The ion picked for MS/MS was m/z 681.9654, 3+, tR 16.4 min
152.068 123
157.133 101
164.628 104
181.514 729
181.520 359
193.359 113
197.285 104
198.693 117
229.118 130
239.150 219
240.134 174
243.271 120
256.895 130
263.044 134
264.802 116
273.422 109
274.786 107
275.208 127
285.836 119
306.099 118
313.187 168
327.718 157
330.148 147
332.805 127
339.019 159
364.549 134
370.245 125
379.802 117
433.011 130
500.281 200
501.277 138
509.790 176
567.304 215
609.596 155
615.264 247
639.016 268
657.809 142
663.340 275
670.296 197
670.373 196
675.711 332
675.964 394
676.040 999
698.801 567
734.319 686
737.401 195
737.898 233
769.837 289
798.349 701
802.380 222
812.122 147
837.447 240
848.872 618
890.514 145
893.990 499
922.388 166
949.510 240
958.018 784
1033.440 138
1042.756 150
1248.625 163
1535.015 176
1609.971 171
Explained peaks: 802.380 [y9] | 670.296 [y16^2] | 698.801 [y17^2] | 734.319 [y18^2] | 769.837 [y19^2] | 798.349 [y20^2] | 848.872 [y21^2] | 922.388 [y22^2] | 615.264 [y22^3] | 330.148 [b3-H2O] | 675.964 [precursor-H2O^3]
Candidate: LSM(ox)TGAAGGGGGGHDSGGGGPSQR
ID confidence: high, 90%
Modifications: oxidation on M3
Chemical formula: C78H126N30O33S
Calculated mass: 2042.8824 Da
Precursor error: -3.9 ppm
Bond coverage: 8 of 23
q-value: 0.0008
Protein: Uncharacterized protein (CHLRE_07g319001v5, A0A2K3DIX4)
Protein positions: 628-651

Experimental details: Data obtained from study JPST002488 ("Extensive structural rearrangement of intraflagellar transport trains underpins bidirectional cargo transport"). The sample comes from Chlamydomonas reinhardtii. Sample conditions: strain: CC-4422 (dhc1b-3, mt+); genotype: dhc1b-3 temperature-sensitive dynein-2 heavy chain mutant; material: cilia; treatment: 34 °C for 10 hours, in situ DSSO cross-linking; medium: Tris-acetate-phosphate (TAP); extract: DSSO cross-linked peptides, size exclusion chromatography fraction; fraction: SEC C4. Protease: trypsin. MS instrument: Orbitrap Eclipse.